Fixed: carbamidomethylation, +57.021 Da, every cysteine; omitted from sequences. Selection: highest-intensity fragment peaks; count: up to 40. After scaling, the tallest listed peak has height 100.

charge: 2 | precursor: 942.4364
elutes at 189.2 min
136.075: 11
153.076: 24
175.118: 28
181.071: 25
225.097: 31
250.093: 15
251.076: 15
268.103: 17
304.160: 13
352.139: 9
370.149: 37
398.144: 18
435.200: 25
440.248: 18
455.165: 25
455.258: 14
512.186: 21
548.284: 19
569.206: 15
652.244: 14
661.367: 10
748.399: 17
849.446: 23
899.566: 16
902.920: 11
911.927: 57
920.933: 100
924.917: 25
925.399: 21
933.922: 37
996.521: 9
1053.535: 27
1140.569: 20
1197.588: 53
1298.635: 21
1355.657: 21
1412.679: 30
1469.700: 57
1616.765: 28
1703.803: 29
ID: (carb)-HSFGGGTGSGFTSLLMER
Match probability: 0.99
Chemical formula: C80H122N24O27S
Monoisotopic mass: 1882.8632 Da
Bond coverage: 17 of 17
Residues whose order the peaks leave open: none
Peak identities:
136.075: 11 ?
153.076: 24 a1
175.118: 28 y1
181.071: 25 b1
225.097: 31 ?
250.093: 15 b2-H2O
251.076: 15 ?
268.103: 17 b2
304.160: 13 y2
352.139: 9 ?
370.149: 37 ?
398.144: 18 ?
435.200: 25 y3
440.248: 18 ?
455.165: 25 ?
455.258: 14 ?
512.186: 21 ?
548.284: 19 y4
569.206: 15 ?
652.244: 14 ?
661.367: 10 y5
748.399: 17 y6
849.446: 23 y7
899.566: 16 ?
902.920: 11 ?
911.927: 57 ?
920.933: 100 ?
924.917: 25 ?
925.399: 21 ?
933.922: 37 precursor-NH3++
996.521: 9 y8
1053.535: 27 y9
1140.569: 20 y10
1197.588: 53 y11
1298.635: 21 y12
1355.657: 21 y13
1412.679: 30 y14
1469.700: 57 y15
1616.765: 28 y16
1703.803: 29 y17

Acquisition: Species sampled: Homo sapiens. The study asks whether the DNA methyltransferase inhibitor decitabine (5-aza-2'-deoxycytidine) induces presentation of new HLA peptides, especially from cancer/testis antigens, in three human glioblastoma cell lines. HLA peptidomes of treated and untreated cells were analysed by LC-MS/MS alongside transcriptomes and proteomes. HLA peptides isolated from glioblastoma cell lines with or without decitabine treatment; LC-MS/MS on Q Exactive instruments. Sample details: material: glioblastoma cell line cells. Fragmentation type: HCD.